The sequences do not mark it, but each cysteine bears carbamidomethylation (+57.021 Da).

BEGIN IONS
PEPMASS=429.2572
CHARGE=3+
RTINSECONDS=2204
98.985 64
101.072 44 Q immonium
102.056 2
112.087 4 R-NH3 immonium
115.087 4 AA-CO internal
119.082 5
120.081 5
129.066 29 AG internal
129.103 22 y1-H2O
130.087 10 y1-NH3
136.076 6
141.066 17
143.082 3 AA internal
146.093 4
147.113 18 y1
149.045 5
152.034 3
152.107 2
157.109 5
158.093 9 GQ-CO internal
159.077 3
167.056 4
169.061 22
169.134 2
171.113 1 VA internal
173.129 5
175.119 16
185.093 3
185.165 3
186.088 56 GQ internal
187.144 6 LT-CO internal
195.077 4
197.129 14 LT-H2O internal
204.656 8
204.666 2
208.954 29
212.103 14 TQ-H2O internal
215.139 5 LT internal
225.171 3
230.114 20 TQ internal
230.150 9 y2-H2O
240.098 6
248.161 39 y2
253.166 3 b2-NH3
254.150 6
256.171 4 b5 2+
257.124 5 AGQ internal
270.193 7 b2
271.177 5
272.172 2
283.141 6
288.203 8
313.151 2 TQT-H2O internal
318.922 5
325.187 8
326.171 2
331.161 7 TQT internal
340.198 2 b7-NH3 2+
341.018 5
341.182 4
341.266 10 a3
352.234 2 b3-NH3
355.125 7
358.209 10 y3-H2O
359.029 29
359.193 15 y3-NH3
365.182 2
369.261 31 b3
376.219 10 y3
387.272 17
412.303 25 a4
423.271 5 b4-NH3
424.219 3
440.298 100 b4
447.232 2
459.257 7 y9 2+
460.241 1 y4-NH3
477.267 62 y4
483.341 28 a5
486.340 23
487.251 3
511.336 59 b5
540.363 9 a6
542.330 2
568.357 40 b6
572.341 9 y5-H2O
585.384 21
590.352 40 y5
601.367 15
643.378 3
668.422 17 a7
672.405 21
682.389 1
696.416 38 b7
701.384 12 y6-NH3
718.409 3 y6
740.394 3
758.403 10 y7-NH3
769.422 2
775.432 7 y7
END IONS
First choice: RLVAAGQLTQTK
How sure: 99%
Theoretical neutral mass: 1284.7514 Da; Mass error: -1.3 ppm; Explained intensity: 67%; Cleavages seen: 10 of 11; Measured neutral mass: 1284.750 Da; Order not shown by the fragments: R1-L2

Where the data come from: For digestion, trypsin was used. Acquisition instrument: Q Exactive.